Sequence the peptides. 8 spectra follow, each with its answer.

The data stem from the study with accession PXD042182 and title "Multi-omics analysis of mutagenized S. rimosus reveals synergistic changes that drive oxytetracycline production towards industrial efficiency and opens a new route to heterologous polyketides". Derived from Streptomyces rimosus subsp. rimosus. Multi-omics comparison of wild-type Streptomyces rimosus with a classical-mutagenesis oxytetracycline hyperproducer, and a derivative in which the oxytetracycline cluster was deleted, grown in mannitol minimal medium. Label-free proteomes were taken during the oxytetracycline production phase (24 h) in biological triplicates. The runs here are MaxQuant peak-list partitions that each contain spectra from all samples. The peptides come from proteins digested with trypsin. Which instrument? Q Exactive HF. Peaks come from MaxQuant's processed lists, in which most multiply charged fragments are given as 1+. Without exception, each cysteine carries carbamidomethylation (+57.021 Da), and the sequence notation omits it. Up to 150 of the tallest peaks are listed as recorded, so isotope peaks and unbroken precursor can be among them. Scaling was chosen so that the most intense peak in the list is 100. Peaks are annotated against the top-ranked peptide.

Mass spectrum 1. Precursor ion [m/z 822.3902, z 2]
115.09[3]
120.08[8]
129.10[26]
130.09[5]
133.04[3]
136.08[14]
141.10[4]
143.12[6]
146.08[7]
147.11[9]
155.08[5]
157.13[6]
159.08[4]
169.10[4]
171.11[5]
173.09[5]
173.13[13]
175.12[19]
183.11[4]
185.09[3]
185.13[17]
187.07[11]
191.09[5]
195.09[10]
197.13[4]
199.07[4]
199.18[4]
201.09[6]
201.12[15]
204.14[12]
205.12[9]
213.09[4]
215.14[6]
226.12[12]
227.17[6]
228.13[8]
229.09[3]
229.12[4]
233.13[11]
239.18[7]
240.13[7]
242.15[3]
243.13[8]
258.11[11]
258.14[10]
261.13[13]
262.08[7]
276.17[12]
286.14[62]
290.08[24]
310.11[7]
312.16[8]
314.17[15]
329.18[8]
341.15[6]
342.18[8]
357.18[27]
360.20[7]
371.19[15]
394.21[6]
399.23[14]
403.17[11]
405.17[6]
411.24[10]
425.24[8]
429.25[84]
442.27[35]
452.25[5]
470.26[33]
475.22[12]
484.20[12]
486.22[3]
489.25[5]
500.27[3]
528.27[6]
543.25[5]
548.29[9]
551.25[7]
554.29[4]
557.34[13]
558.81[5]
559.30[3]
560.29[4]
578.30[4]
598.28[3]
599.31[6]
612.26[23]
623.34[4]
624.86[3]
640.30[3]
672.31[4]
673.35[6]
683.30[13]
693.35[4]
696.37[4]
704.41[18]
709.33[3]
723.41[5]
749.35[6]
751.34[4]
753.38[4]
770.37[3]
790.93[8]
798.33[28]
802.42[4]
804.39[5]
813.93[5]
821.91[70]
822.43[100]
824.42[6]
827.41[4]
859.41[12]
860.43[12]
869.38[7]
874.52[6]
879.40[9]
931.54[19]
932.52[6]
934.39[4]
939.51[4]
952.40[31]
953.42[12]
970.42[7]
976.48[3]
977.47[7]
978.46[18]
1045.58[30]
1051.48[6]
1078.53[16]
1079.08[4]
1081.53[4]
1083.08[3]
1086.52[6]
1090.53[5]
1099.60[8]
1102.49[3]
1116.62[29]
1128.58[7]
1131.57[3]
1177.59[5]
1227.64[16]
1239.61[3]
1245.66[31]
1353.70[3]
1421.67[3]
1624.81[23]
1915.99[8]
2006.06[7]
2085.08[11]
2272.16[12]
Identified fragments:
- y2 +VS, 205.12
- b2 +LA, 185.13
- b3 +E, 314.17
- b4 +G, 371.19
- b5 +V, 470.26
- b8 +PDA, 753.38
- b9 +A, 824.42
- b5-H2O, 452.25
- b15-H2O, 1421.67
- a2, 157.13
- a5, 442.27
Proposed sequence: LAEGVPDAAEQADATVS
ID confidence: 0.90
Precursor neutral mass: 1642.766 Da

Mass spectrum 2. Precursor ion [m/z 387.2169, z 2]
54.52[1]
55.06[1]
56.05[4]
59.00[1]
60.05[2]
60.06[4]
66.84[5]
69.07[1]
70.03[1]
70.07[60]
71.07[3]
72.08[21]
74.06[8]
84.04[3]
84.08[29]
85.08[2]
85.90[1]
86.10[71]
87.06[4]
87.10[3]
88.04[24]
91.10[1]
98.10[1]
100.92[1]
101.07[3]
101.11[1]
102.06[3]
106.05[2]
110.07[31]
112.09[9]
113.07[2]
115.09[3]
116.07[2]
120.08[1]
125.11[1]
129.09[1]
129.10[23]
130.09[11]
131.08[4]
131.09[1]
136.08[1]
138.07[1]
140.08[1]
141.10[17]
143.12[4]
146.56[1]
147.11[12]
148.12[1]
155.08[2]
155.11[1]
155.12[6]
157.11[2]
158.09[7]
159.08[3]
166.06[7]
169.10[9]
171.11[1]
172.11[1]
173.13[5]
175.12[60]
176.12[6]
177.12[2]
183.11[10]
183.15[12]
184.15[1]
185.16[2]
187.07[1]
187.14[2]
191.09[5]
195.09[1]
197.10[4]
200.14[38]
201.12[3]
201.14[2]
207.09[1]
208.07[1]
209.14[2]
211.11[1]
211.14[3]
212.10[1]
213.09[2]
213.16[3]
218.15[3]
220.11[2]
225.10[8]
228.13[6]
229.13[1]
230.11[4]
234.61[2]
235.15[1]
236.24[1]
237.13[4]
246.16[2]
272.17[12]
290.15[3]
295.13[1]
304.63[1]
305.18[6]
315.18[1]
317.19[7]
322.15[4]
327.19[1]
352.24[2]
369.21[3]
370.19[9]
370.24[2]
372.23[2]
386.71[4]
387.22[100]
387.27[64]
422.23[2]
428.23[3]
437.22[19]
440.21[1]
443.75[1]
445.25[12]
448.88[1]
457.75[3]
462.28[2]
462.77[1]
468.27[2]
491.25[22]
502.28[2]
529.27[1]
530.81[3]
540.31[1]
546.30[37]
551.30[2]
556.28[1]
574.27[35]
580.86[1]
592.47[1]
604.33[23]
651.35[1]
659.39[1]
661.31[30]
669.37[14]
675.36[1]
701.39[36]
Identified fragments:
- y1 +R, 175.12
- y2 +A, 246.16
- y3 +A, 317.19
- y4 +Q, 445.25
- y5 +T, 546.30
- y6 +L, 659.39
- b2 +NL, 228.13
- y1-H2O, 157.11
- y1-NH3, 158.09
- y2-NH3, 229.13
- y4-NH3, 428.23
- y5-NH3, 529.27
- b2-NH3, 211.11
- b4-NH3, 440.21
- a1, 87.06
- a2, 200.14
- p++, 387.22
- immonium T, 74.06
- immonium Q-NH3, 84.04
- immonium L/I, 86.10
- immonium Q, 101.07
- immonium R-NH3, 112.09
- immonium L/I M+1, 87.10
- y1 M+1, 176.12
- y1 M+2, 177.12
- a2 M+1, 201.14
Proposed sequence: NLTQAAR
ID confidence: 0.99
Precursor neutral mass: 772.419 Da

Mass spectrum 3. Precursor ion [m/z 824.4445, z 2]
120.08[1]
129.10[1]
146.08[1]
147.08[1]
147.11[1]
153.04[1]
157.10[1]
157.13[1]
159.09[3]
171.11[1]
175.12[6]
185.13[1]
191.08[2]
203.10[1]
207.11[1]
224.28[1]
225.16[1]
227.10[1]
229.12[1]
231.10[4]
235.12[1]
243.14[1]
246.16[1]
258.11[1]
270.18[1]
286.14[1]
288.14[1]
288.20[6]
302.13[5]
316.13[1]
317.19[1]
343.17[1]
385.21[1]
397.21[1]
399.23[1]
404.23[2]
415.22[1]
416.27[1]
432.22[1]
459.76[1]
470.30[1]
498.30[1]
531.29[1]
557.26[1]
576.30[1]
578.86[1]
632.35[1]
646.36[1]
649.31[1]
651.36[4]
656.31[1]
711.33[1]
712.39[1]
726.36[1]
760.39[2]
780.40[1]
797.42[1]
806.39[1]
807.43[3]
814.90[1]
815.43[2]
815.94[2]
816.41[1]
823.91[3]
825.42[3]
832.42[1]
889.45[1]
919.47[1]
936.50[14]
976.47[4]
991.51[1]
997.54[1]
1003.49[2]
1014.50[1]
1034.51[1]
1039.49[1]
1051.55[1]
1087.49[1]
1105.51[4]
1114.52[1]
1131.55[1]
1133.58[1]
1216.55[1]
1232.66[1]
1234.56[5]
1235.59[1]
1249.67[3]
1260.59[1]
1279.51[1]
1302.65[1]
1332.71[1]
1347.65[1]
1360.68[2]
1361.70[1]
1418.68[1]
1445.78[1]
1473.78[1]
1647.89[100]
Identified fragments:
- y1 +R, 175.12
- y2 +L, 288.20
- y5 +PHE, 651.36
- y7 +ER, 936.50
- y8 +D, 1051.55
- y10 +VV, 1249.67
- b2 +LG, 171.11
- b3 +V, 270.18
- b4 +E, 399.23
- b5 +V, 498.30
- b7 +VD, 712.39
- b9 +ER, 997.54
- b12 +PHE, 1360.68
- b13 +L, 1473.78
- y7-NH3, 919.47
- y7-H2O++, 459.76
- y8-NH3, 1034.51
- y9-NH3, 1133.58
- y10-NH3, 1232.66
- y11-NH3, 1361.70
- a13, 1445.78
- p-H2O++, 815.43
- p-NH3++, 815.94
- p, 1647.89
- int. GVE, 286.14
- int. GVEV, 385.21
Proposed sequence: LGVEVVDERPHELR
ID confidence: 0.90
Precursor neutral mass: 1646.874 Da

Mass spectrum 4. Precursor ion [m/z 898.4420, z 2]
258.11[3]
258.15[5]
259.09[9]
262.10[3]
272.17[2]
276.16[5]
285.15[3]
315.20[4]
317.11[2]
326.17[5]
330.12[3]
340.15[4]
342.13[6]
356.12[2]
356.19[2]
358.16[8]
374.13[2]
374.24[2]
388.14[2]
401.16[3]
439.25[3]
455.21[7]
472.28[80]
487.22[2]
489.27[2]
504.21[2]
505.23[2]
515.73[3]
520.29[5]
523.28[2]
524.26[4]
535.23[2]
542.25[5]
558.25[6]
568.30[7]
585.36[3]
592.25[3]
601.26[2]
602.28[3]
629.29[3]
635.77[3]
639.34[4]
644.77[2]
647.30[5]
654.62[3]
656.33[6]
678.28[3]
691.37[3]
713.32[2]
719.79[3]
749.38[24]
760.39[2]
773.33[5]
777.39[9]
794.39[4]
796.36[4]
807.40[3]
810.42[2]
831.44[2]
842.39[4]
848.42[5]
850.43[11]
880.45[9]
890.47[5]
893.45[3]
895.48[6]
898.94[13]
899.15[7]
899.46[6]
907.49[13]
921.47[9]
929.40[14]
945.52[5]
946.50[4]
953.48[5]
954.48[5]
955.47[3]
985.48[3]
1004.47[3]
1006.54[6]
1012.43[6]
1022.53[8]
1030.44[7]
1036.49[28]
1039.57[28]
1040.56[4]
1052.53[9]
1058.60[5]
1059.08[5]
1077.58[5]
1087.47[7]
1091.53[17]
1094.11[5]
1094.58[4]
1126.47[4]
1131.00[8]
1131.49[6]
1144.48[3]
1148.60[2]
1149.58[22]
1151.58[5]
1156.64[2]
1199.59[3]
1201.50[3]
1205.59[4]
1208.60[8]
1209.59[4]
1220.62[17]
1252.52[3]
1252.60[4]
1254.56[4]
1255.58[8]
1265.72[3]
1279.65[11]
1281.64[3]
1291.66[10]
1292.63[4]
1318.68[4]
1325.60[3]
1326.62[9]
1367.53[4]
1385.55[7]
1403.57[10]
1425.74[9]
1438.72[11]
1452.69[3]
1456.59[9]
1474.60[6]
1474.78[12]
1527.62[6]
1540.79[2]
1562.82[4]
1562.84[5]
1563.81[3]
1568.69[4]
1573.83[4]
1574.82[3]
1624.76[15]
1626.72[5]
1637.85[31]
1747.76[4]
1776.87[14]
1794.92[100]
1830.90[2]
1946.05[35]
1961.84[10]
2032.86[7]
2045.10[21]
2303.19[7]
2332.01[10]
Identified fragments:
- y3 +QVK, 374.24
- y4 +D, 489.27
- y6 +PY, 749.38
- y7 +T, 850.43
- y8 +A, 921.47
- y9 +D, 1036.49
- y10 +L, 1149.58
- y11 +A, 1220.62
- y12 +A, 1291.66
- y13 +F, 1438.72
- b2 +EE, 259.09
- b3 +V, 358.16
- b4 +F, 505.23
- b6 +AA, 647.30
- b7 +L, 760.39
- b3-H2O, 340.15
- b4-H2O, 487.22
- b5-H2O, 558.25
- b6-H2O, 629.29
Proposed sequence: EEVFAALDATPYDQVK
ID confidence: 0.99
Precursor neutral mass: 1794.869 Da

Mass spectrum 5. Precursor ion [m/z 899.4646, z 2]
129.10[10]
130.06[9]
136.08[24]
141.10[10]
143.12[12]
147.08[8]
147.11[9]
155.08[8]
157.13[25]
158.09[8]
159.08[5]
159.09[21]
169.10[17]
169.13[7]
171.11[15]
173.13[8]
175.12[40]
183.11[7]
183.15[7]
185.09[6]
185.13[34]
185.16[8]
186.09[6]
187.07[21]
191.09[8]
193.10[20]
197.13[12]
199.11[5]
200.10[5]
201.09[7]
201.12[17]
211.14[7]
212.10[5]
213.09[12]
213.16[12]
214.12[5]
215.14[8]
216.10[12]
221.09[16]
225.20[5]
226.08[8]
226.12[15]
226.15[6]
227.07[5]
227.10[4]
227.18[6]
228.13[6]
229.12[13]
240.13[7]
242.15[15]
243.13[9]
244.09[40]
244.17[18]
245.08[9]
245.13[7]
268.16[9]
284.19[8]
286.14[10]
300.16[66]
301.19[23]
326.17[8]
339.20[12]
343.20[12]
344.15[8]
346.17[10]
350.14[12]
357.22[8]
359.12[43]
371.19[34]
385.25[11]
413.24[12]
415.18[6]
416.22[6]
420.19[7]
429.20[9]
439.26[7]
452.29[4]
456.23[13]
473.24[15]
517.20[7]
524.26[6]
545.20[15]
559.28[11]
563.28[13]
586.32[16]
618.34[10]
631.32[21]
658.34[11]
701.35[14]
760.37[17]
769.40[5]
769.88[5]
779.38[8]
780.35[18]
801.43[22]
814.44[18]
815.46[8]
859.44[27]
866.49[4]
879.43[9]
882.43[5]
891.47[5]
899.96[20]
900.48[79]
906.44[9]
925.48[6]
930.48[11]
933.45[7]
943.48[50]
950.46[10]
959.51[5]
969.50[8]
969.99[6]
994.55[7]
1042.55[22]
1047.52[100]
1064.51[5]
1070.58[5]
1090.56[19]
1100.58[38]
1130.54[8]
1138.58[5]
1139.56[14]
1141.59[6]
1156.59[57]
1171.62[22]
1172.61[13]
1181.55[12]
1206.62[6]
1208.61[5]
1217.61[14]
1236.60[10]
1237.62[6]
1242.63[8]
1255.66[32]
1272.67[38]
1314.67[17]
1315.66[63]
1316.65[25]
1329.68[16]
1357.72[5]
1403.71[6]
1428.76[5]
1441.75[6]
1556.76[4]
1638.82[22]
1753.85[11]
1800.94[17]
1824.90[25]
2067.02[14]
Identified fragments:
- y1 +K, 147.11
- y2 +P, 244.17
- y6, 631.32
- y7 +E, 760.37
- y8 +V, 859.44
- y12, 1217.61
- y13 +P, 1314.67
- b2 +AL, 185.13
- b3 +G, 242.15
- b4 +E, 371.19
- y1-H2O, 129.10
- y2-H2O, 226.15
- y15-H2O++, 769.88
- b13-H2O, 1206.62
- a2, 157.13
- a4, 343.20
Proposed sequence: ALGELPGAMVVEGLGCPK
ID confidence: 0.90
Precursor neutral mass: 1796.915 Da

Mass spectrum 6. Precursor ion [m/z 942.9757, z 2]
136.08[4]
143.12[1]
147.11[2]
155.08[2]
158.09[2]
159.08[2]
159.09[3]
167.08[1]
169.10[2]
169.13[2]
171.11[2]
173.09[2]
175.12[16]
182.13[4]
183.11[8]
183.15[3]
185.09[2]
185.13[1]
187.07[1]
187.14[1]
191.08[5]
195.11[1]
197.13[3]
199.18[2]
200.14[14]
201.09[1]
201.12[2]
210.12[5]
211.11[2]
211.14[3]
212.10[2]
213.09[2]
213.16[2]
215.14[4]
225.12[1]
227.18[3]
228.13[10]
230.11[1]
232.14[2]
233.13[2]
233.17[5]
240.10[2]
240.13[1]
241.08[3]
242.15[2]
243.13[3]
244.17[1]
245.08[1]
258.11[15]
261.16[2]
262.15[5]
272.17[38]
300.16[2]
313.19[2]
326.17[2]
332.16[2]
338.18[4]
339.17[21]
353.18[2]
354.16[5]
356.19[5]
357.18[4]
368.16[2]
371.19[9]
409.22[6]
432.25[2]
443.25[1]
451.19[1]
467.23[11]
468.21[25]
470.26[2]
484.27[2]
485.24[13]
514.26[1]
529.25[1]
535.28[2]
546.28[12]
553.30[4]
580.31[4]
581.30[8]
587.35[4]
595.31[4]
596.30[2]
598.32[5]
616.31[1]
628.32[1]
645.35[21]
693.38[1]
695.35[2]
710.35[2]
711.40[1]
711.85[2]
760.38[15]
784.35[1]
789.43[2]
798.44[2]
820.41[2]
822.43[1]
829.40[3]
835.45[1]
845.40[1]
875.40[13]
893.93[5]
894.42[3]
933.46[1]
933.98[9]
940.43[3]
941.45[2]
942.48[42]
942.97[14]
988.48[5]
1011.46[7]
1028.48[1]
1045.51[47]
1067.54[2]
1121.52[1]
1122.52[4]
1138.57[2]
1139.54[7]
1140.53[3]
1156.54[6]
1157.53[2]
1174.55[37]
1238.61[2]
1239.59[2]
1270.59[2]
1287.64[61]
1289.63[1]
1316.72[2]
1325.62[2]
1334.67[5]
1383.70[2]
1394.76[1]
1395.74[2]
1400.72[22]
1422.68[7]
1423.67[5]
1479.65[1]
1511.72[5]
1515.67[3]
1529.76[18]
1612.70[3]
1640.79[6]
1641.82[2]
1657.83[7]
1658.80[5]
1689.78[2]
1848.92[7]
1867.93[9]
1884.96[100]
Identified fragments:
- y1 +R, 175.12
- y2 +S, 262.15
- y3 +F, 409.22
- y4 +H, 546.28
- y5 +V, 645.35
- y6 +D, 760.38
- y7 +D, 875.40
- y8 +L, 988.48
- y9 +G, 1045.51
- y10 +E, 1174.55
- y11 +L, 1287.64
- y12 +I, 1400.72
- y13 +E, 1529.76
- y14 +Q, 1657.83
- b2 +QV, 228.13
- b3 +Q, 356.19
- b4 +E, 485.24
- b5 +I, 598.32
- b6 +L, 711.40
- y1-NH3, 158.09
- y4-NH3, 529.25
- y5-NH3, 628.32
- y9-NH3, 1028.48
- y9-H2O++, 514.26
- y10-H2O, 1156.54
- y10-NH3, 1157.53
- y12-NH3, 1383.70
- y14-NH3, 1640.79
- y14-H2O++, 820.41
- b2-H2O, 210.12
- b2-NH3, 211.11
- b3-H2O, 338.18
- b3-NH3, 339.17
- b4-H2O, 467.23
- b4-NH3, 468.21
- b5-H2O, 580.31
- b5-NH3, 581.30
- b7-H2O, 822.43
- a2, 200.14
- p-H2O++, 933.98
- p, 1884.96
- int. GL-CO, 143.12
- int. EG-CO, 159.08
- int. GL, 171.11
- int. EG, 187.07
- int. IL-CO, 199.18
- int. EI-CO, 215.14
- int. EI-H2O, 225.12
- int. IL, 227.18
- int. QE-CO, 230.11
- int. QE-H2O, 240.10
- int. EI, 243.13
- int. QE, 258.11
- int. LEG, 300.16
- int. QEI-H2O, 353.18
- int. VQE, 357.18
- int. QEI, 371.19
- int. VQEI, 470.26
Proposed sequence: QVQEILEGLDDVHFSR
ID confidence: 0.99
Precursor neutral mass: 1883.937 Da

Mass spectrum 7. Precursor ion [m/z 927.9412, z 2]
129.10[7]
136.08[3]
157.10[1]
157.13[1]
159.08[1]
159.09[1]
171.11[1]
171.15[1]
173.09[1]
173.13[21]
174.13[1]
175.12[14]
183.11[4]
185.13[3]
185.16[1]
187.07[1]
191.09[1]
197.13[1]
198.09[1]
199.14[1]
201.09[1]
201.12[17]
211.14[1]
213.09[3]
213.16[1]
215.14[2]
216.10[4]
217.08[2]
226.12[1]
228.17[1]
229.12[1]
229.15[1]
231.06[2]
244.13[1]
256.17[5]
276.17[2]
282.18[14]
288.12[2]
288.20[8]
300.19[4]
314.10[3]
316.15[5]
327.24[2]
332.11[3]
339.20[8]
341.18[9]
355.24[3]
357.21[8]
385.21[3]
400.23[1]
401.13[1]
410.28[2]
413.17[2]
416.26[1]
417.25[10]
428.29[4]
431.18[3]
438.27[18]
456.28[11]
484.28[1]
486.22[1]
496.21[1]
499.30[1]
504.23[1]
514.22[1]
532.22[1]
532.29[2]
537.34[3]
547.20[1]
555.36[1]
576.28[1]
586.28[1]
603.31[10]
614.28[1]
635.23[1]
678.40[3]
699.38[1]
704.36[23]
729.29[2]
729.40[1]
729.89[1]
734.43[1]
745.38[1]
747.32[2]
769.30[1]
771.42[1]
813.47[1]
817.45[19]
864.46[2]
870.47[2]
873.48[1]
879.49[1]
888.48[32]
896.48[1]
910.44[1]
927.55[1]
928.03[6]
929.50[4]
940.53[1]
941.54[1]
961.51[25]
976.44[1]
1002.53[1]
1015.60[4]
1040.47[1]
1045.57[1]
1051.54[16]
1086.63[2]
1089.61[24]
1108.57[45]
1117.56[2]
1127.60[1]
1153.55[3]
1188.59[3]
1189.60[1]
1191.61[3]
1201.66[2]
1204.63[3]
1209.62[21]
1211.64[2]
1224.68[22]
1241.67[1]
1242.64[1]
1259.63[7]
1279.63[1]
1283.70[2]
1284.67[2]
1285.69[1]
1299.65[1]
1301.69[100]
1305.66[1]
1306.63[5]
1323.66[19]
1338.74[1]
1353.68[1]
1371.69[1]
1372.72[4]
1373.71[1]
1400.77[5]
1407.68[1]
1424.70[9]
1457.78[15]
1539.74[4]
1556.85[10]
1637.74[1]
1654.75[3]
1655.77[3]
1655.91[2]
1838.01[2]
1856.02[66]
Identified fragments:
- y1 +R, 175.12
- y2 +I, 288.20
- y3 +E, 417.25
- y5 +AD, 603.31
- y6 +T, 704.36
- y7 +L, 817.45
- y8 +A, 888.48
- y9 +Y, 1051.54
- y10 +G, 1108.57
- y11 +T, 1209.62
- y12 +N, 1323.66
- y13 +T, 1424.70
- y14 +D, 1539.74
- y15 +D, 1654.75
- b2 +SL, 201.12
- b3 +D, 316.15
- b4 +D, 431.18
- b5 +T, 532.22
- b7 +NT, 747.32
- y5-NH3, 586.28
- y8-H2O, 870.47
- y11-H2O, 1191.61
- y12-H2O, 1305.66
- y12-NH3, 1306.63
- y13-NH3, 1407.68
- y15-NH3, 1637.74
- b2-H2O, 183.11
- b4-H2O, 413.17
- b5-H2O, 514.22
- a2, 173.13
- a5, 504.23
- int. TAD, 288.12
- int. DDT-H2O, 314.10
- int. DDT, 332.11
- int. ALTA, 357.21
- immonium Y, 136.08
- a2 M+1, 174.13
Proposed sequence: SLDDTNTGYALTADEIR
ID confidence: 0.99
Precursor neutral mass: 1853.868 Da

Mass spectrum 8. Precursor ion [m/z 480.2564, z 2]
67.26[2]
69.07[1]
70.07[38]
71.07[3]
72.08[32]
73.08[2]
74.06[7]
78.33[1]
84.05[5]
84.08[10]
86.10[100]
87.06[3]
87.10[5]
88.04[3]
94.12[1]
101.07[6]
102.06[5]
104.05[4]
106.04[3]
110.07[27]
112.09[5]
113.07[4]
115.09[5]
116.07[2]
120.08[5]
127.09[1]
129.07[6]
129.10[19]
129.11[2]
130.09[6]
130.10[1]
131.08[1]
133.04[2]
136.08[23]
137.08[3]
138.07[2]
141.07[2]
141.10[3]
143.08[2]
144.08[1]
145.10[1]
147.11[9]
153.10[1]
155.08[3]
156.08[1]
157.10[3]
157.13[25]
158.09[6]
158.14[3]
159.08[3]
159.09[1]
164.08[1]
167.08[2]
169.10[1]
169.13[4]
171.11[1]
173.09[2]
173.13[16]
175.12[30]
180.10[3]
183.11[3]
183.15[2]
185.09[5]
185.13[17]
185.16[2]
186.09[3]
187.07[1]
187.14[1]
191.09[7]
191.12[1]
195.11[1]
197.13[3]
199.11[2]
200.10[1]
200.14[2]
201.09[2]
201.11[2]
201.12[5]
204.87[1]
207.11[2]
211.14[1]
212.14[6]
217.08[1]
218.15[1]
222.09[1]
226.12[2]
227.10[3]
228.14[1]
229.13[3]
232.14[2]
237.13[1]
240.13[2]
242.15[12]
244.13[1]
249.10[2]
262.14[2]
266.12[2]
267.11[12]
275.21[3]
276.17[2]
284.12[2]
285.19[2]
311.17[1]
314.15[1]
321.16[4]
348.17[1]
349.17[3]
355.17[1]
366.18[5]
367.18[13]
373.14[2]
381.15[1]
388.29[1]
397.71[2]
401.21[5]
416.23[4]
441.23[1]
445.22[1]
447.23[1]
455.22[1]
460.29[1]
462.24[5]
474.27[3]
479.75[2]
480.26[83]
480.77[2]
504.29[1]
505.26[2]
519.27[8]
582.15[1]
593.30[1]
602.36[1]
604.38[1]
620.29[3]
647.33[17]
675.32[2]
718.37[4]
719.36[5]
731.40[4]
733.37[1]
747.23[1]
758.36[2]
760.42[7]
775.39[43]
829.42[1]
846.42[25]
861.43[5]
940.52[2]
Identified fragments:
- y1 +R, 175.12
- y2 +T, 276.17
- y3 +W, 462.24
- y4 +G, 519.27
- y6 +GA, 647.33
- y7 +A, 718.37
- y8 +G, 775.39
- y9 +A, 846.42
- b2 +IA, 185.13
- b3 +G, 242.15
- y1-NH3, 158.09
- y3-NH3, 445.22
- y8-NH3, 758.36
- a2, 157.13
- int. AG-CO, 101.07
- int. AG, 129.07
- int. GAG, 186.09
- int. AGA, 200.10
- immonium T, 74.06
- immonium L/I, 86.10
- immonium R-NH3, 112.09
- immonium R, 129.11
- immonium W, 159.09
- immonium L/I M+1, 87.10
- a2 M+1, 158.14
Proposed sequence: IAGAGAGWTR
ID confidence: 0.99
Precursor neutral mass: 958.498 Da